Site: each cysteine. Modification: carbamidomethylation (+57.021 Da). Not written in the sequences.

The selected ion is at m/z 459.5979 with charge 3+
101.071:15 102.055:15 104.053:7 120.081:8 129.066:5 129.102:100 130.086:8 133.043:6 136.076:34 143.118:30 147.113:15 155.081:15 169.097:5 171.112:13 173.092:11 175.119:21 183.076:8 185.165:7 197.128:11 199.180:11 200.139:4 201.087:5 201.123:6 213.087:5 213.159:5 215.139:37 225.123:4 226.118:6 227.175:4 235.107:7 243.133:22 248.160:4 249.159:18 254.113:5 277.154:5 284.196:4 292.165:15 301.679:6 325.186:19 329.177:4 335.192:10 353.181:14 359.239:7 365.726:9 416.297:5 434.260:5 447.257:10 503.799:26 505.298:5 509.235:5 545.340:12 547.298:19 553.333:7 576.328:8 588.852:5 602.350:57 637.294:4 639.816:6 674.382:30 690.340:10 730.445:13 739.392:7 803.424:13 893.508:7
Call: EAAVLYKPAVSTK 0.99
Mass error: +0.5 ppm; Intensity explained: 47%; Bond coverage: 11 of 12; From protein: Titin (TTN, Q8WZ42); Residues: 32864-32876; Organism: Homo sapiens; Observed mass: 1375.772 Da
Explained peaks: a1 at 102.06; y1-H2O at 129.10; y1-NH3 at 130.09; Y immonium at 136.08; y1 at 147.11; a2 at 173.09; b2-H2O at 183.08; b2 at 201.09; y2 at 248.16; b3-H2O at 254.11; internal AVL at 284.20; y6²⁺ at 301.68; y3 at 335.19; b4-H2O at 353.18; y7²⁺ at 365.73; y4 at 434.26; y8²⁺ at 447.26; y9²⁺ at 503.80; y5 at 505.30; y10²⁺ at 553.33; y11²⁺ at 588.85; y6 at 602.35; y7 at 730.45; y8 at 893.51

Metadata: The sample derives from Homo sapiens. Conditions of this sample: method: strong cation exchange fractionation; extract: strong cation exchange peptide fraction; fraction: SCX fraction 4. Peptides were generated by digestion with trypsin. Frag. method: HCD.